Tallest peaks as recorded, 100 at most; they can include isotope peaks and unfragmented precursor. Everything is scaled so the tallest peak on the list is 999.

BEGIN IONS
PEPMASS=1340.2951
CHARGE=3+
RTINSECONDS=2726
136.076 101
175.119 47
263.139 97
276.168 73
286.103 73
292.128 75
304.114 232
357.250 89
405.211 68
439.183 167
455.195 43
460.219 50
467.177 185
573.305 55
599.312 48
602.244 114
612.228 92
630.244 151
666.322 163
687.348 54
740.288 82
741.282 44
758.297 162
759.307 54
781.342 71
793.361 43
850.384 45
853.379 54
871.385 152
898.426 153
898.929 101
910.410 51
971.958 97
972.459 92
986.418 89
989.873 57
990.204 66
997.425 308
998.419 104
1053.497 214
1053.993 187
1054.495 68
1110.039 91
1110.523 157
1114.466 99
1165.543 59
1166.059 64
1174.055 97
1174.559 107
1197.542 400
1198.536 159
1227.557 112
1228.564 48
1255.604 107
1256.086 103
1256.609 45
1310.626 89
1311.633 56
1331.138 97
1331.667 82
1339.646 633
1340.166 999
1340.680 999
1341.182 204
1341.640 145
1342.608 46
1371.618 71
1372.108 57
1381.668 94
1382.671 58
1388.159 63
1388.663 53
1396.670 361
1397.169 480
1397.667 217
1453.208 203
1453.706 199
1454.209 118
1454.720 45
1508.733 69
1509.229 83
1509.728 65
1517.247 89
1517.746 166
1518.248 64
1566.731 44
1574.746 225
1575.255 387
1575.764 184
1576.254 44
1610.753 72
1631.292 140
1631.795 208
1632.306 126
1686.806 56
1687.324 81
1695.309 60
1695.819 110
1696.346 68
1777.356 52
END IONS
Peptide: TSDYYQLDQLNPAYQIYFGKNDAISISEDFNETR
Match confidence: 0.99
Modified residues: none
Molecular formula: C179H260N44O62
Theoretical neutral mass: 4017.8545 Da
Mass error: +2.2 ppm
Backbone bonds with an ion: 26 of 33
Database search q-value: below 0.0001
Organism: Cellulophaga lytica
Interpreted peaks: 136.076 imm(Y), 175.119 y1+, 276.168 y2+, 286.103 b3-H2O+, 292.128 YQ internal, 304.114 b3+, 405.211 y3+, 439.183 a4+, 455.195 YYQ internal, 460.219 PAYQ internal, 467.177 b4+, 573.305 PAYQI internal, 602.244 a5+, 612.228 b5-H2O+, 630.244 b5+, 666.322 y5+, 740.288 b6-H2O+, 741.282 b6-NH3+, 758.297 b6+, 759.307 b6+ isotope, 781.342 y6+, 853.379 b7-H2O+, 871.385 b7+, 898.426 y16++, 898.929 y16++ isotope, 910.410 y7+, 971.958 y17++, 972.459 y17++ isotope, 986.418 b8+, 997.425 y8+, 998.419 y8+ isotope, 1053.497 y18++, 1053.993 y18++ isotope, 1054.495 y18++ 2nd isotope, 1110.039 y19++, 1110.523 y9+, 1114.466 b9+, 1165.543 y20-NH3++, 1174.055 y20++, 1174.559 y20++ isotope, 1197.542 y10+, 1198.536 y10+ isotope, 1227.557 b10+, 1228.564 b10+ isotope, 1255.604 y21++, 1310.626 y11+, 1311.633 y11+ isotope, 1331.138 y23-NH3++, 1381.668 y12+, 1382.671 y12+ isotope, 1388.159 y24-NH3++, 1388.663 y24-NH3++ isotope, 1396.670 y24++, 1397.169 y24++ isotope, 1397.667 y24++ 2nd isotope, 1453.208 y25++, 1453.706 y25++ isotope, 1454.209 y25++ 2nd isotope, 1454.720 y25++ 3rd isotope, 1508.733 y26-NH3++, 1509.229 y26-NH3++ isotope, 1509.728 y26-NH3++ 2nd isotope, 1517.247 y26++, 1517.746 y26++ isotope, 1518.248 y26++ 2nd isotope, 1574.746 y27++, 1575.255 y27++ isotope, 1575.764 y27++ 2nd isotope, 1576.254 y27++ 3rd isotope, 1610.753 y14+, 1631.292 y28++, 1631.795 y28++ isotope, 1632.306 y28++ 2nd isotope, 1686.806 y29-NH3++, 1695.309 y29++, 1695.819 y29++ isotope

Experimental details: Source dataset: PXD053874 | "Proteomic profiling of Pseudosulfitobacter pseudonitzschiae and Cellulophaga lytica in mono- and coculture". The study covers Cellulophaga lytica and Pseudosulfitobacter pseudonitzschiae. Recorded for this sample: material: cells from agar colonies; medium: RMAR agar (1.2% agar). Proteolysis: trypsin. The instrument was Orbitrap Exploris 480, and the fragmentation method was HCD.